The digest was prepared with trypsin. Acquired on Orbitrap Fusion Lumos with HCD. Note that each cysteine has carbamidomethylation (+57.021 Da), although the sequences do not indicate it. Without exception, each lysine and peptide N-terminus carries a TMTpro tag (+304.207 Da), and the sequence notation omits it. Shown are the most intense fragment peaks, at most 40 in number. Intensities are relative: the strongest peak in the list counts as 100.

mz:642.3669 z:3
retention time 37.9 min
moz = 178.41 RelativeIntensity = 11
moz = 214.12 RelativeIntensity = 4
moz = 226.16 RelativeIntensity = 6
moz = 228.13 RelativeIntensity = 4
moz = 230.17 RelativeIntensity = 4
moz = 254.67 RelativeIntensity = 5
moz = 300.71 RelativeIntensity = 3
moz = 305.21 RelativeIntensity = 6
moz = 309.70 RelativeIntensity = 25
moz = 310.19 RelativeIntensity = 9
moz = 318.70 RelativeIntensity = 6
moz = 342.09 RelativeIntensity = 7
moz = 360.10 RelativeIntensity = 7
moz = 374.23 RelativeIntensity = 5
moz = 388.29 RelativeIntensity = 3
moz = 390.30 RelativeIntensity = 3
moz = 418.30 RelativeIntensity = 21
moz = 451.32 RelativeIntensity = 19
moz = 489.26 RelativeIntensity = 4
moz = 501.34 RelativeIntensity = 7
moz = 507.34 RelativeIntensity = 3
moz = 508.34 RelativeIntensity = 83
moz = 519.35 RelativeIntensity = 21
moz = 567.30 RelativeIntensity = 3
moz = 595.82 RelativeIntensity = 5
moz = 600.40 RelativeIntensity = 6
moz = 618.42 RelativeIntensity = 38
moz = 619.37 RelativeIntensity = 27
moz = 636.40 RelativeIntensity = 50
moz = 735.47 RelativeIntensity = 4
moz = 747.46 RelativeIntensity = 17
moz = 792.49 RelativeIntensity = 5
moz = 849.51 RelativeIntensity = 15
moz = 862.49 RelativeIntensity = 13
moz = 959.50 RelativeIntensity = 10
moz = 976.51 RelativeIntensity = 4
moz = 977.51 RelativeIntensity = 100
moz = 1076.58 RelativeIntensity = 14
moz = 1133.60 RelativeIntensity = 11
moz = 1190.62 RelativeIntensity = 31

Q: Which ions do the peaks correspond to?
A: 451.32 = y1 +K; 226.16 = y1(2+); 508.34 = y2 +G; 254.67 = y2(2+); 636.40 = y3 +Q; 318.70 = y3(2+); 735.47 = y4 +V; 792.49 = y5 +G; 849.51 = y6 +G; 418.30 = b1 +I; 519.35 = b2 +T; 618.42 = b3 +V; 747.46 = b4 +E; 862.49 = b5 +D; 977.51 = b6 +D; 1076.58 = b7 +V; 1133.60 = b8 +G; 1190.62 = b9 +G; 619.37 = y3-17; 310.19 = y3-17(2+); 501.34 = b2-18; 600.40 = b3-18; 959.50 = b6-18; 390.30 = a1; 214.12 = internal VGG; 228.13 = internal VQ; 342.09 = internal EDD-18; 360.10 = internal EDD; 305.21 = cleaved tag

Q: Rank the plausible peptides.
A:
1. ITVEDDVGGVQGK	0.99

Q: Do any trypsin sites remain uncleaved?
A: There are none.

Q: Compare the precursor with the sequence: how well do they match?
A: m/z (calc) = 642.3660; error = +1.4 ppm.

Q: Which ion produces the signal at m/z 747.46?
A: The ion b4 accounts for m/z 747.46: the first 4 residues (ITVE), charge 1+.

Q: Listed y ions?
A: y1, y2, y3, y4, y5 and y6.